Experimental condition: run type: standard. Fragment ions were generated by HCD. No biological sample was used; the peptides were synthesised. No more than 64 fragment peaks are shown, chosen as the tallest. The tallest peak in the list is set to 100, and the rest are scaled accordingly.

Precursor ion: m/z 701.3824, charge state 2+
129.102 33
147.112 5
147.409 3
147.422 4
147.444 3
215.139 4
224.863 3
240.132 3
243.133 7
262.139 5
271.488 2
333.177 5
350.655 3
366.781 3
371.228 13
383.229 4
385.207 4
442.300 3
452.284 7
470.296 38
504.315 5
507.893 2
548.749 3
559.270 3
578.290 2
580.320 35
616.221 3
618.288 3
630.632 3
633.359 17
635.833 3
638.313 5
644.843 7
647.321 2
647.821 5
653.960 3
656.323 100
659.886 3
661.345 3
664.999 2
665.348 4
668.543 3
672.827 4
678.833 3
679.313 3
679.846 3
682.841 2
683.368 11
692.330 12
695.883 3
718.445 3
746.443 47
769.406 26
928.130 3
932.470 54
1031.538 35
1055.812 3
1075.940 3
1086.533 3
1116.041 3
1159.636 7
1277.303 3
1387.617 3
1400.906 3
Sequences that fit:
  LEKVYIPPEADK	firm
Elemental formula: C65H104N14O20; Calculated monoisotopic mass: 1400.7551 Da; Share of listed intensity explained: 78%; Bonds covered: 10 of 11; Measured neutral mass: 1400.750 Da; Order not shown by the fragments: P8-E9
Annotation:
129.102 → y1-H2O
147.112 → y1
215.139 → a2
243.133 → b2
262.139 → y2
333.177 → y3
371.228 → b3
385.207 → y7^2+
442.300 → a4
452.284 → b4-H2O
470.296 → b4
504.315 → KVYI internal
559.270 → y5
580.320 → y10^2+
633.359 → b5
635.833 → y11-H2O^2+
638.313 → y6-H2O
644.843 → y11^2+
656.323 → y6
718.445 → a6
746.443 → b6
769.406 → y7
932.470 → y8
1031.538 → y9
1159.636 → y10